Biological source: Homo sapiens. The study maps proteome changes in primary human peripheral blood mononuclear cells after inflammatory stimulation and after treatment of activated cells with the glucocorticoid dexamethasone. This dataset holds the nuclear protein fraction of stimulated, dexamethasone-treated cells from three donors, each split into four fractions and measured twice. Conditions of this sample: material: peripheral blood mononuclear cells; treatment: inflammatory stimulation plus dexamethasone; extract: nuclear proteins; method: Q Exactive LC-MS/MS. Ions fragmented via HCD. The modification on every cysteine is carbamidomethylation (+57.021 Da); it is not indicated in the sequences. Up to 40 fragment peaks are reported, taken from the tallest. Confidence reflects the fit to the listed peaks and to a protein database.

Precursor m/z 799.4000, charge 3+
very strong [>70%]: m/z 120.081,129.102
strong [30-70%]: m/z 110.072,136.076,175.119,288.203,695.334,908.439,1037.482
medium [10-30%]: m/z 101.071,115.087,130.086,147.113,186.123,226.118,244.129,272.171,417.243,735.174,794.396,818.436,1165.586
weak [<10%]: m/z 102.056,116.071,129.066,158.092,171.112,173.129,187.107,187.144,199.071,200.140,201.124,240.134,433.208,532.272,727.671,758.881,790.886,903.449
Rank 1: ICM(+15.99)LHKLGFDKENVYDELR
Estimated confidence: confident
Competing matches: nothing close
Elemental formula: C105H166N28O32S2; Precursor mass error: +4.9 ppm; Explained intensity: 57%; Species: Homo sapiens; Precursor neutral mass: 2395.178 Da
Interpreted peaks:
102.056 → imm E
110.072 → imm H
120.081 → imm F
136.076 → imm Y
158.092 → y1-NH3
171.112 → int LG
175.119 → y1
244.129 → int DK
288.203 → y2
417.243 → y3
433.208 → int LGFD
532.272 → y4
695.334 → y5
790.886 → y13-NH3^2+
794.396 → y6
908.439 → y7
1037.482 → y8
1165.586 → y9